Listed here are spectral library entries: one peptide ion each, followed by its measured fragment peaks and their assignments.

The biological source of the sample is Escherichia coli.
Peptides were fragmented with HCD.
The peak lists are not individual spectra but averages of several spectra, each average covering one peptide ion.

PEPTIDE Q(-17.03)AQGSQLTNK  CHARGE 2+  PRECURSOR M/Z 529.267
101.07 ... 727 (imm. Q)
102.06 ... 200
110.07 ... 824
112.09 ... 135
120.08 ... 125
129.07 ... 209
129.10 ... 999 (y1-H2O)
130.09 ... 381 (y1-NH3)
136.04 ... 109
136.08 ... 201
143.08 ... 113
143.12 ... 144
147.11 ... 633 (y1)
154.05 ... 388
155.08 ... 593 (a2)
158.09 ... 240
166.09 ... 144
171.08 ... 186
171.11 ... 185
173.13 ... 257
175.12 ... 955
183.08 ... 514 (b2)
183.15 ... 109
197.13 ... 108
198.09 ... 151
200.10 ... 317
201.12 ... 187
204.14 ... 180
211.14 ... 117
226.12 ... 180
228.10 ... 153
235.08 ... 297
238.08 ... 115
242.15 ... 228
244.13 ... 211 (y2-NH3)
249.10 ... 109
255.11 ... 236
261.16 ... 524 (y2)
270.18 ... 117
283.14 ... 151 (a3)
292.10 ... 405
311.14 ... 611 (b3)
329.12 ... 123
335.14 ... 116
362.20 ... 468 (y3)
366.14 ... 111
368.16 ... 194 (b4)
384.15 ... 114
413.12 ... 104
414.27 ... 130
415.27 ... 190
435.20 ... 154
446.18 ... 131
455.19 ... 113 (b5)
475.29 ... 189 (y4)
477.72 ... 212
478.21 ... 163
498.73 ... 156
507.74 ... 437
580.28 ... 150
586.32 ... 152 (y5-NH3)
677.33 ... 108
747.41 ... 275 (y7)
805.41 ... 119
Estimated confidence: 99%

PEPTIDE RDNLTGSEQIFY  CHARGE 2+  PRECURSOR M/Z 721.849
101.07 ... 71 (imm. Q)
102.06 ... 48 (imm. E)
103.05 ... 42
119.05 ... 49
120.08 ... 698 (imm. F)
124.47 ... 36
124.48 ... 101
124.49 ... 105
124.50 ... 128
124.50 ... 48
124.51 ... 127
124.51 ... 54
124.52 ... 64
124.53 ... 148
124.54 ... 74
124.54 ... 30
124.55 ... 33
127.09 ... 32
129.07 ... 32
129.10 ... 63
130.09 ... 46
131.08 ... 50 (int. TG-CO)
136.08 ... 999 (imm. Y)
147.11 ... 68
155.08 ... 58
159.08 ... 68 (int. TG)
159.09 ... 51
175.12 ... 30
182.08 ... 89 (y1)
201.12 ... 59
230.08 ... 32 (int. DN)
233.16 ... 33
240.10 ... 41
255.14 ... 31
277.12 ... 33
283.14 ... 217
294.18 ... 74
301.78 ... 157
317.11 ... 31
322.14 ... 32
329.15 ... 195 (y2)
368.23 ... 40
396.22 ... 56
498.03 ... 47
499.26 ... 47 (b4)
539.26 ... 41
561.78 ... 56
600.31 ... 79 (b5)
623.41 ... 41
626.30 ... 67
651.40 ... 51
657.34 ... 44 (b6)
705.30 ... 32
727.34 ... 192
744.36 ... 64 (b7)
840.43 ... 121
873.41 ... 123 (b8)
968.48 ... 40
973.47 ... 39 (a9)
1001.46 ... 343 (b9)
1025.51 ... 139
1086.56 ... 214 (a10)
1114.55 ... 205 (b10)
1122.56 ... 246
Estimated confidence: 99%

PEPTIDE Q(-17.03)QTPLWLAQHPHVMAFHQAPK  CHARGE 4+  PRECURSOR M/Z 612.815
169.13 ... 110
171.11 ... 103
171.15 ... 523
175.12 ... 264
183.15 ... 678
186.09 ... 293
197.13 ... 155
199.15 ... 282
211.15 ... 330
212.10 ... 198 (a2)
213.09 ... 164
240.10 ... 537 (b2)
242.15 ... 131
244.17 ... 344 (y2)
255.15 ... 98
272.18 ... 224
285.16 ... 106
300.12 ... 99
315.21 ... 112 (y3)
317.15 ... 116
318.13 ... 311
324.12 ... 115 (b3-NH3)
329.19 ... 179
341.15 ... 222 (b3)
349.15 ... 109
397.23 ... 136 (int. PLW)
398.24 ... 108
402.25 ... 122
442.28 ... 147
443.27 ... 97
465.26 ... 118
470.12 ... 125
513.79 ... 999
531.29 ... 153
571.30 ... 136 (y15+++)
580.32 ... 98 (y5)
581.34 ... 122
583.32 ... 189
591.31 ... 339
601.30 ... 110
604.30 ... 549
631.83 ... 203 (y11++)
636.33 ... 98
680.40 ... 123
691.36 ... 127
700.37 ... 140 (y12++)
714.38 ... 121
726.43 ... 332
727.43 ... 444
730.43 ... 290
798.43 ... 127 (y7)
799.91 ... 318 (y14++)
809.44 ... 161
817.44 ... 142
840.52 ... 334
856.45 ... 299 (y15++)
877.49 ... 251
884.49 ... 134
907.57 ... 198
929.48 ... 233
949.49 ... 290 (y16++)
1025.60 ... 556
1028.55 ... 117 (y9)
1262.65 ... 260 (y11)
Estimated confidence: 99%

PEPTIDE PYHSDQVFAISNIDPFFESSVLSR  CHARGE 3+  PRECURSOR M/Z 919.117
200.14 ... 91
202.08 ... 161 (int. SN)
213.09 ... 51 (int. DP)
214.12 ... 175
217.14 ... 176 (int. PF-CO)
230.12 ... 124
245.13 ... 162 (int. PF)
262.15 ... 62 (y2)
297.16 ... 94
300.16 ... 42
422.24 ... 120
523.24 ... 125 (b9++)
648.38 ... 189 (y6)
728.30 ... 148 (b6)
777.41 ... 219 (y7)
779.37 ... 178
827.37 ... 277 (b7)
878.44 ... 310
924.48 ... 328 (y8)
961.51 ... 208
974.44 ... 181 (b8)
991.53 ... 138
1045.48 ... 410 (b9)
1071.55 ... 130 (y9)
1141.51 ... 105
1158.57 ... 174 (b10)
1168.61 ... 999 (y10)
1283.63 ... 383 (y11)
1293.65 ... 82
1360.63 ... 67
1597.79 ... 80 (y14)
Estimated confidence: 99%

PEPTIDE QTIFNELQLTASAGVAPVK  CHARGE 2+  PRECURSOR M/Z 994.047
147.11 ... 236 (y1)
169.13 ... 102 (int. PV-CO)
175.12 ... 85
185.09 ... 119
197.13 ... 148 (int. PV)
212.10 ... 497 (b2-H2O)
230.11 ... 546 (b2)
244.09 ... 172 (int. NE)
262.12 ... 303 (int. FN)
301.78 ... 965
308.16 ... 116
325.19 ... 519 (b3-H2O)
343.20 ... 341 (b3)
343.23 ... 999 (y3)
391.16 ... 142 (int. FNE)
414.27 ... 668 (y4)
498.23 ... 239
532.29 ... 808
570.36 ... 239 (y6)
587.28 ... 121 (b5-NH3)
641.40 ... 126 (y7)
715.34 ... 157 (b6-H2O)
716.33 ... 568 (b6-NH3)
728.43 ... 331 (y8)
799.46 ... 321 (y9)
900.51 ... 728 (y10)
1013.60 ... 634 (y11)
1124.63 ... 128 (y12-NH3)
1141.66 ... 568 (y12)
1163.52 ... 106
1254.74 ... 461 (y13)
1383.78 ... 168 (y14)
1497.83 ... 227 (y15)
1498.83 ... 238 (y15 isotope)
1644.89 ... 291
Estimated confidence: 99%